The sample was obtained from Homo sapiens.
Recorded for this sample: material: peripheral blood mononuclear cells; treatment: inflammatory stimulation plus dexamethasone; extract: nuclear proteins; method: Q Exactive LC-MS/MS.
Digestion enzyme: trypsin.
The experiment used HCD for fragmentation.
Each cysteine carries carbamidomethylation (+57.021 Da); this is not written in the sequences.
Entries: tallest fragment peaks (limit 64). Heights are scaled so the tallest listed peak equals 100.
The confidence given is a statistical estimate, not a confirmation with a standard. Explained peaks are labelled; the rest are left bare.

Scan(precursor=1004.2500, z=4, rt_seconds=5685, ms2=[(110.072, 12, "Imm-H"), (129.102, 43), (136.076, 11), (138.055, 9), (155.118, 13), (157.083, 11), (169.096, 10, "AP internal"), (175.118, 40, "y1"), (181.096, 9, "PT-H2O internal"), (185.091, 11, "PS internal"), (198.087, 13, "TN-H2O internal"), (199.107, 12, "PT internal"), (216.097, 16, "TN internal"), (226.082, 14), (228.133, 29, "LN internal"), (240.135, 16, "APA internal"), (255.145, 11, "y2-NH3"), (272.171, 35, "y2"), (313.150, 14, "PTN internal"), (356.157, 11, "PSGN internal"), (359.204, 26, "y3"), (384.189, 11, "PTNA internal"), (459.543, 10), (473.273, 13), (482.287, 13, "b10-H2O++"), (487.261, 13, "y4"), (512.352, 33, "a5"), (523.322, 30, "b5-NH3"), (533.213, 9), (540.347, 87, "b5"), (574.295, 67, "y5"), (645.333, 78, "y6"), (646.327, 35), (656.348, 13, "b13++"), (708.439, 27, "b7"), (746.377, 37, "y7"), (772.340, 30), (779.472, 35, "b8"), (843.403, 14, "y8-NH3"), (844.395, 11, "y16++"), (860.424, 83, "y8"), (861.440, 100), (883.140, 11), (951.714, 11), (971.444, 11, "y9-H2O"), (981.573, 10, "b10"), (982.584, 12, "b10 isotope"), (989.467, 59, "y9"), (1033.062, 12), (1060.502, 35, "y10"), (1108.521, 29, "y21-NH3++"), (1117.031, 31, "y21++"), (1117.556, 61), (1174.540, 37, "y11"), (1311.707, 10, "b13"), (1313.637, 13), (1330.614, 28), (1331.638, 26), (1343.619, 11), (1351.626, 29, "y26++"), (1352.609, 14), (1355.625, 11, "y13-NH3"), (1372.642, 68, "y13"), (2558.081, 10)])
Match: KLNLAPAATTSNEPSGNNPPTHLSLDPTNAENTASQSPR at M+1
Posterior probability: 90%
Modified residues: none
Bonds covered: 19 of 38
From protein: Death domain-associated protein 6 (DAXX, Q9UER7)
Location: 142-180
Organism: Homo sapiens
Order not shown by the fragments: K1-A5, P6-A7, S11-E13, P14-N18, P19-L23, S24-D26, P27-T28